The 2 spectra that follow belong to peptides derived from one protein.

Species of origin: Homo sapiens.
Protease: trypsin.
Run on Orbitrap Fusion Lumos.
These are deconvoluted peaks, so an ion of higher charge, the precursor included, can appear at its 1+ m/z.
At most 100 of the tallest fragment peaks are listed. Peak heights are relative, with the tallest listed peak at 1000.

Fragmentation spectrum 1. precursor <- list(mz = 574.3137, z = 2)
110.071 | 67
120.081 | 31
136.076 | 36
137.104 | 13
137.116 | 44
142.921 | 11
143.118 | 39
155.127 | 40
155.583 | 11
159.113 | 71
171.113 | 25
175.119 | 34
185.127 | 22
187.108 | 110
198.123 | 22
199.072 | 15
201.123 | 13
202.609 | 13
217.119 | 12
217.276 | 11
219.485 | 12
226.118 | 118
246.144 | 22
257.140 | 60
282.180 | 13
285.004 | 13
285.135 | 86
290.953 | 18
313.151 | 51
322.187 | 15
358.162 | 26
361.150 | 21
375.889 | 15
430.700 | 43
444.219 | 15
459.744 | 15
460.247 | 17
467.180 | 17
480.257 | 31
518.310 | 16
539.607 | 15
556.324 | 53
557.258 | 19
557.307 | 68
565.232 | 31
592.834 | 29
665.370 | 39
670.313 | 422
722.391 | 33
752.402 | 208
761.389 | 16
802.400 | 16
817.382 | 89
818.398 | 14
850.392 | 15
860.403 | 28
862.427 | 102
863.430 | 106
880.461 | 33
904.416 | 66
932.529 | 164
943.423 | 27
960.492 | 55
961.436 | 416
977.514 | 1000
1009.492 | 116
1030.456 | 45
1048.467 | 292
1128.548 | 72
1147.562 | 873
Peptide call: AVPQSPENVAK[+8.0142]
Assignment confidence: high, 99%
Close rivals: none
Marked peaks:
155.127  y1
665.370  y6
752.402  y7
880.461  y8
977.514  y9
171.113  b2
137.116  y1-H2O
863.430  y8-NH3
960.492  y9-NH3
480.257  y9-H2O^2
143.118  a2
313.151  internal PQS

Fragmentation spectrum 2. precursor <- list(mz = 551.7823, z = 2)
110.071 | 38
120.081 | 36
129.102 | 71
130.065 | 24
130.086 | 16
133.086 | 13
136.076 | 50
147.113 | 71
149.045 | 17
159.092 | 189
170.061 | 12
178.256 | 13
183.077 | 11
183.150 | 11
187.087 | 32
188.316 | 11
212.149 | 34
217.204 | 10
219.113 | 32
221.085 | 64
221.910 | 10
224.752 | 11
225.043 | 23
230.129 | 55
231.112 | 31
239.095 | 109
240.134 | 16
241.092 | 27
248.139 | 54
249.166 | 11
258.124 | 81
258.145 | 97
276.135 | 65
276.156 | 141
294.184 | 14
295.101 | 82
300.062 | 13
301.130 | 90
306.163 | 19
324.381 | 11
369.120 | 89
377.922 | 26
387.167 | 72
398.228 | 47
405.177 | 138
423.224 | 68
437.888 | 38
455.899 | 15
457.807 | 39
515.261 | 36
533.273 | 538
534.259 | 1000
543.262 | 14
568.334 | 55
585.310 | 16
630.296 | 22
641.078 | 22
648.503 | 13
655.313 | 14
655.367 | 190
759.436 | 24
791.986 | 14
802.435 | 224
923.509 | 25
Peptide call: GGWFSGLWGK[+8.0142]
Assignment confidence: high, 99%
Close rivals: none
Marked peaks:
212.149  y2
398.228  y3
568.334  y5
655.367  y6
802.435  y7
301.130  b3
276.156  y5-NH3^2
240.134  internal SGL-H2O
258.145  internal SGL
120.081  F immonium
159.092  W immonium

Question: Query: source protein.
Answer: Intermembrane lipid transfer protein VPS13C (VPS13C, Q709C8).